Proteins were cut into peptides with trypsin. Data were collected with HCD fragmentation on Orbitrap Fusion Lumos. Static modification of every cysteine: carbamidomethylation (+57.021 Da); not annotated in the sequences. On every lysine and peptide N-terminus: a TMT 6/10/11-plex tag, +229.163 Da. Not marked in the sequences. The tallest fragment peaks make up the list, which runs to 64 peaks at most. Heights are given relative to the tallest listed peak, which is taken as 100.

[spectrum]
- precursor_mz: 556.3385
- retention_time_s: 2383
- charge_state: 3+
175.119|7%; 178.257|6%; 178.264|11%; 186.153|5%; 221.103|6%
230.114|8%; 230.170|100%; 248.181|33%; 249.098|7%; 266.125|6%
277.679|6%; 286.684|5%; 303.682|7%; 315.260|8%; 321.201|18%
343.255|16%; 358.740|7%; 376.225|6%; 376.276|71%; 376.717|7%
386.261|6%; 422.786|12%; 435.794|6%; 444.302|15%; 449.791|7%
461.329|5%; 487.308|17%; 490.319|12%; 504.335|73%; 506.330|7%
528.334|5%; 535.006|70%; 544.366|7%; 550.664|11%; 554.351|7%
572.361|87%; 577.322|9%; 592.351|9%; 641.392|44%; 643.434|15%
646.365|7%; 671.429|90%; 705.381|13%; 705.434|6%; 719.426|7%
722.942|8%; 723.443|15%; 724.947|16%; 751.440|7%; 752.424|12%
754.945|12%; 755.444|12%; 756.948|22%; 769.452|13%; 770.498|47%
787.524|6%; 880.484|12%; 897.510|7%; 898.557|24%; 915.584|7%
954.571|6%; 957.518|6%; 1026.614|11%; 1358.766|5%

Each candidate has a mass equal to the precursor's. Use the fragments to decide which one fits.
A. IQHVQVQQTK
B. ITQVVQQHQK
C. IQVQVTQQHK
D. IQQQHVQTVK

B.

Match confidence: very strong, 99%
Assignments: 376.276 y1 | 504.335 y2 | 641.392 y3 | 321.201 y3 2+ | 769.452 y4 | 897.510 y5 | 343.255 b1 | 444.302 b2 | 572.361 b3 | 671.429 b4 | 770.498 b5 | 898.557 b6 | 1026.614 b7 | 646.365 b9 2+ | 487.308 y2-NH3 | 751.440 y4-H2O | 752.424 y4-NH3 | 376.717 y4-NH3 2+ | 880.484 y5-NH3 | 554.351 b3-H2O | 315.260 a1 | 544.366 a3 | 643.434 a4 | 550.664 precursor-NH3 3+ | 230.114 TQ internal | 266.125 QH internal | 230.170 cleaved tag